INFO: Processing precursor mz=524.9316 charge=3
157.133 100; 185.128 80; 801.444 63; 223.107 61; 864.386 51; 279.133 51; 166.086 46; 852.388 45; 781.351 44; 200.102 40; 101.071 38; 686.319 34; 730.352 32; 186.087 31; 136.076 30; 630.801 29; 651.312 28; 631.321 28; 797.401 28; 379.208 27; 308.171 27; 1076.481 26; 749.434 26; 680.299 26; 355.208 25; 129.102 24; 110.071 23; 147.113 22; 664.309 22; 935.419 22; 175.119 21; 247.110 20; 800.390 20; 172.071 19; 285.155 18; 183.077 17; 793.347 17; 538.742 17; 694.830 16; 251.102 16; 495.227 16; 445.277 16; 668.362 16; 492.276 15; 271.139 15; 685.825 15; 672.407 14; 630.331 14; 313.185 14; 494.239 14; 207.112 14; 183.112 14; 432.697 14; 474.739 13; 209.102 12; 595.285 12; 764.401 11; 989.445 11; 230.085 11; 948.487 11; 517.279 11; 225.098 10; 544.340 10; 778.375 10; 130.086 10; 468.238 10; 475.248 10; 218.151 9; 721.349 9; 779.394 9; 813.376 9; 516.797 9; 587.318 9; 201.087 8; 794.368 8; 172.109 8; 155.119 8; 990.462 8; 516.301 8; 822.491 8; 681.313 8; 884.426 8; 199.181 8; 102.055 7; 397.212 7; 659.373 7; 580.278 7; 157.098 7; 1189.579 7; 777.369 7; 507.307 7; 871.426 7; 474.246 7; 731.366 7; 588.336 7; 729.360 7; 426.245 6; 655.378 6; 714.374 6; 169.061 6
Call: LAQAISHATGESMTR
Reliability: near certain, 99%
Lower-ranked matches: nothing close
Elemental formula: C64H109N21O23S; Monoisotopic mass: 1571.7726 Da; Matched intensity: 34%; Bond coverage: 11 of 14; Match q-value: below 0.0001; Protein match: Transcription factor (pRL100006, Q1M8C0)
Peak labels: 157.133 is a2, 185.128 is b2, 852.388 is y8, 781.351 is y7, 101.071 is imm. Q, 686.319 is y13-NH3++, 730.352 is y14++, 630.801 is y12++, 1076.481 is y10, 680.299 is y6, 110.071 is imm. H, 175.119 is y1, 538.742 is y10++, 694.830 is y13++, 495.227 is y9++, 271.139 is int(AQA), 685.825 is y13-H2O++, 313.185 is b3, 494.239 is y4, 595.285 is y11++, 989.445 is y9, 721.349 is y14-H2O++, 102.055 is imm. E
Probable co-eluting peptide: VM(ox)EQVGAGIK/2 at m/z 524.27, with 147.113 is y1, 247.110 is b2, 445.277 is y5, 672.407 is y7, 801.444 is y8, 948.487 is y9

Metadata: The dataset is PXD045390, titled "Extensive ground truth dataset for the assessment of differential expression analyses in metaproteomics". Digest: trypsin. Acquired on Orbitrap Exploris 480 with HCD.